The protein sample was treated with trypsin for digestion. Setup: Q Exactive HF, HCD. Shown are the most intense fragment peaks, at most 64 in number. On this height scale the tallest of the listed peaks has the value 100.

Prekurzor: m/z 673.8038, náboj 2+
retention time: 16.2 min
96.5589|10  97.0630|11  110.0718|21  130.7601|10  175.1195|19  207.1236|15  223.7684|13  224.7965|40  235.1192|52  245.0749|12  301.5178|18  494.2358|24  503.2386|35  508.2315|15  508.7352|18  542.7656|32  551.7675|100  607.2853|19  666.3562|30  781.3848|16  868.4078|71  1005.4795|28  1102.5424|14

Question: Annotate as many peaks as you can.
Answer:
551.77	y9²⁺
868.41	y7
235.12	int(PH)
503.24	y8²⁺
542.77	y9-H2O²⁺
666.36	y5
1005.48	y8
494.24	y8-H2O²⁺
110.07	imm(H)
607.29	y10-H2O²⁺
175.12	y1
781.38	y6
207.12	int(PH-CO)
1102.54	y9
245.07	b2

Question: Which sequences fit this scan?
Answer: DEPHSDAEKYR
Confidence: 99%

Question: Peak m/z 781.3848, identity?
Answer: For m/z 781.3848, the assignment is y6: the last 6 residues (DAEKYR), charge 1+.

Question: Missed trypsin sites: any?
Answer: Count: 1. Location: after K9.

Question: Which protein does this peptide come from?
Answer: Depupylase/deamidase Dop (dop, A0ABY6IHC8), residues 223 to 233.